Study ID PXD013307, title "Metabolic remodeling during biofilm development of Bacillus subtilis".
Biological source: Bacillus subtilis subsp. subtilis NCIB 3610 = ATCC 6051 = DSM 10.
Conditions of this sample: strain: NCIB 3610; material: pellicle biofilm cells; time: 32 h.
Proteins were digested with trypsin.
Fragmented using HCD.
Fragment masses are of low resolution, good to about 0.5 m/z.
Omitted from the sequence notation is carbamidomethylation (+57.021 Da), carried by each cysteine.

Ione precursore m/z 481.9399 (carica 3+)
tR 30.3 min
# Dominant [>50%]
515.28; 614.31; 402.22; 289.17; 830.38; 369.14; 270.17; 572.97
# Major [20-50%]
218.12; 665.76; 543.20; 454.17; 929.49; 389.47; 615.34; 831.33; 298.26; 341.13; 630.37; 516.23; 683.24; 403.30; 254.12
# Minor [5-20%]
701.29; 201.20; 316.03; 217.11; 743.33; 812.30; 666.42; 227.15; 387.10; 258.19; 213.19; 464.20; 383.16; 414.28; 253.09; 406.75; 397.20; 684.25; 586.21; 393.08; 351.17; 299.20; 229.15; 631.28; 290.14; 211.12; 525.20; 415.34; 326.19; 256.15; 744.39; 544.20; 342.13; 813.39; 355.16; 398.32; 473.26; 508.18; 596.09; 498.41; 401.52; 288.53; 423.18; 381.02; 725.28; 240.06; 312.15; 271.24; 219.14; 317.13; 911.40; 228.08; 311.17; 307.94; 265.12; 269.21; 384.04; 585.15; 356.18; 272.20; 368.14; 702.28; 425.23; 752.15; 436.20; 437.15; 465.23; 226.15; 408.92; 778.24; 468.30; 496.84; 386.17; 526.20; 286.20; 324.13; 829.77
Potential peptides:
- KVGEEASEVIIAAK	secure, 99%
Modified residues: none; Molecular formula: C63H110N16O22; Calculated mass: 1442.7981 Da; Explained intensity: 44%; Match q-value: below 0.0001; Neutral mass: 1442.798 Da; Order not shown by the fragments: K1-E4, A6-S7, E8-V9, A13-K14
Ions assigned: y5 = 515.28, b6 or y6 = 614.31, y4 = 402.22, y3 = 289.17, b8 or y8 = 830.38, y2 = 218.12, b5 = 543.20, b9 = 929.49, y5 isotope = 516.23, y4 isotope = 403.30, b7 = 701.29, y7 = 743.33, b8-18 = 812.30, y5^2 = 258.19, b4 = 414.28, b8-18^2 or y8-18^2 = 406.75, b4-17 = 397.20, b7^2 = 351.17, b2-17 = 211.12, b5-18 = 525.20, y7 isotope = 744.39, b5 isotope = 544.20, b8-18 isotope = 813.39, b9-18 = 911.40, b7 isotope = 702.28